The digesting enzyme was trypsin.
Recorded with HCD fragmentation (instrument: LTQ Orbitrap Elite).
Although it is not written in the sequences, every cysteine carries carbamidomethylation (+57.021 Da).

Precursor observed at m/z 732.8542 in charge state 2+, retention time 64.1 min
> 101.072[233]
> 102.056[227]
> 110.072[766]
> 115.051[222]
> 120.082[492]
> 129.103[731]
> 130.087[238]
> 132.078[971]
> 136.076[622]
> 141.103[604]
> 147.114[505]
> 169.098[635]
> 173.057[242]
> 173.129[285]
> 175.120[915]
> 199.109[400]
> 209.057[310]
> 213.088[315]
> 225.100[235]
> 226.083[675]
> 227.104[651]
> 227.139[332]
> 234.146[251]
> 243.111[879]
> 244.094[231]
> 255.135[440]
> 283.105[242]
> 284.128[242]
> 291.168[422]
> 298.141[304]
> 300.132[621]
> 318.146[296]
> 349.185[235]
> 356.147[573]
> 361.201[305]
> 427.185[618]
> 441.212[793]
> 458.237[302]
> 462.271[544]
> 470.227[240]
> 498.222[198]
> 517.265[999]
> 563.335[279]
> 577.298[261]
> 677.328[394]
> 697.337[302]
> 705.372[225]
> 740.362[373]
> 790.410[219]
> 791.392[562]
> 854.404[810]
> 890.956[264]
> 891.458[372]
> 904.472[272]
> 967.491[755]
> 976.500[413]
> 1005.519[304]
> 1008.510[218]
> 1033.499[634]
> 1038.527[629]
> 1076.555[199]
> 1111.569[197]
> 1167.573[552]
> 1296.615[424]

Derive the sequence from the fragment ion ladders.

The precursor ion (m/z 732.8542, charge 2+) has a neutral mass of 1463.694 Da.

y series | from C-terminus | start H2O + H+ (19.018):
y1 175.120: +156.102 = R
y3 349.185: +174.065 = possibly S + S
y4 462.271: +113.086 = L/I
y5 577.298: +115.027 = D
y6 740.362: +163.064 = Y
y7 854.404: +114.042 = N
y8 967.491: +113.087 = L/I
y9 1038.527: +71.036 = A
y10 1167.573: +129.046 = E
y11 1296.615: +129.042 = E
Last y ion to MH+: 168.09 = possibly A + P (order not shown)

b-ion ladder, read starting at the N-terminus, from a single proton (1.007):
b2 169.098: +168.091 = possibly A + P (order not shown)
b3 298.141: +129.043 = E
b4 427.185: +129.044 = E
b5 498.222: +71.037 = A

Sequence with mass gaps: <gap 168.091>EEALNYDL<gap 174.065>R. Leu and Ile weigh the same, so both are written L.

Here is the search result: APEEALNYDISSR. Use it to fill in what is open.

The gap of 168.091 is AP, calculated 168.090.
The gap of 174.065 is SS, calculated 174.064.
Total: 1463.689 Da calculated, 1463.694 Da from the precursor.

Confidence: confident
Peaks accounted for: y1 +R at 175.12, y3 +SS at 349.19, y4 +I at 462.27, y5 +D at 577.30, y6 +Y at 740.36, y7 +N at 854.40, y8 +L at 967.49, y9 +A at 1038.53, y10 +E at 1167.57, y11 +E at 1296.62, y12++ +P at 697.34, b2 +AP at 169.10, b3 +E at 298.14, b4 +E at 427.19, b5 +A at 498.22, a2 at 141.10, a5 at 470.23, PEE internal at 356.15, imm(E) at 102.06, imm(Y) at 136.08